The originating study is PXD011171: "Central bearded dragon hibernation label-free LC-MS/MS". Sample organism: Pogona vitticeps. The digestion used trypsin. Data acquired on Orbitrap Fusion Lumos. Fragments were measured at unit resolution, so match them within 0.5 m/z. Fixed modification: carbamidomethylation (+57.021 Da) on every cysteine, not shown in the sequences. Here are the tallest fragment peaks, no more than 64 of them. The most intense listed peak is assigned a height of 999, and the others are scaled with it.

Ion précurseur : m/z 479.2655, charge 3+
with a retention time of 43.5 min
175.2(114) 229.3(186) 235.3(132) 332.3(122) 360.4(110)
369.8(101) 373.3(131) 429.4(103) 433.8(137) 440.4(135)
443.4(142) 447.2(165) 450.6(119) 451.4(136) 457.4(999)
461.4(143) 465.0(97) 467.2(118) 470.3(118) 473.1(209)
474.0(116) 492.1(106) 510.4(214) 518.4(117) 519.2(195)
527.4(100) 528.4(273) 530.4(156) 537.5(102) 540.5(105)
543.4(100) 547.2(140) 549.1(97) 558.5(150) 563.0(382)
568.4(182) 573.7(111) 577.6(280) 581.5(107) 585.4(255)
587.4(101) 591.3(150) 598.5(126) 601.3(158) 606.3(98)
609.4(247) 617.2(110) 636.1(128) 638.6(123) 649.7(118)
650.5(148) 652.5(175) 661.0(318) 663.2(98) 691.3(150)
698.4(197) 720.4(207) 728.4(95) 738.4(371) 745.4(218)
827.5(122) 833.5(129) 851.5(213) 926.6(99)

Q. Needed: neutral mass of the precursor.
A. First m/z − 1.00728, then × 3: 1434.775 Da.

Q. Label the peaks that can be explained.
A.
175.2,y1 +R
360.4,y3 +GK
457.4,y4 +P
585.4,y5 +Q
698.4,y6 +L
827.5,y7 +E
926.6,y8 +V
601.3,y10(2+) +FQ
235.3,b2 +HP
510.4,b4 +FQ
609.4,b5 +V
738.4,b6 +E
369.8,b6(2+)
851.5,b7 +L
568.4,y5-17
720.4,b6-18
833.5,b7-18

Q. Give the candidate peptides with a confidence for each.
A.
1) HPFQVELQPGKR: almost certain, 99%